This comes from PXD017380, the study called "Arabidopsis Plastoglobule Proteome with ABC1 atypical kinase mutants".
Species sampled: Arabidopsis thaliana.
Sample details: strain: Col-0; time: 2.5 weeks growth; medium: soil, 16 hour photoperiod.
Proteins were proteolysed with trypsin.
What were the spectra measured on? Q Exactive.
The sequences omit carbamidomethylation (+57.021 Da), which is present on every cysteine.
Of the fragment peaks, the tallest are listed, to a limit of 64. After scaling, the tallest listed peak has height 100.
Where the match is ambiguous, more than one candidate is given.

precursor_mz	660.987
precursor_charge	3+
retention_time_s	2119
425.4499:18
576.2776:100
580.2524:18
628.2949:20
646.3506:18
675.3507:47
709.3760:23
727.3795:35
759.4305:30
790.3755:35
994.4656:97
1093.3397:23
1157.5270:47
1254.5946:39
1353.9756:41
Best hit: QGLGVGGGTPYGFDVGQSER
Conf.: 0.90
Competing matches: -
Modifications: none
Molecular formula: C85H129N25O30
Matched intensity: 72%
Bond coverage: 6 of 19
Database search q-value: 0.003
Precursor neutral mass: 1979.939 Da
Matched peaks:
576.2776  y5
675.3507  y6
709.3760  b9-H2O
727.3795  b9
790.3755  y7
994.4656  y9
1157.5270  y10
1254.5946  y11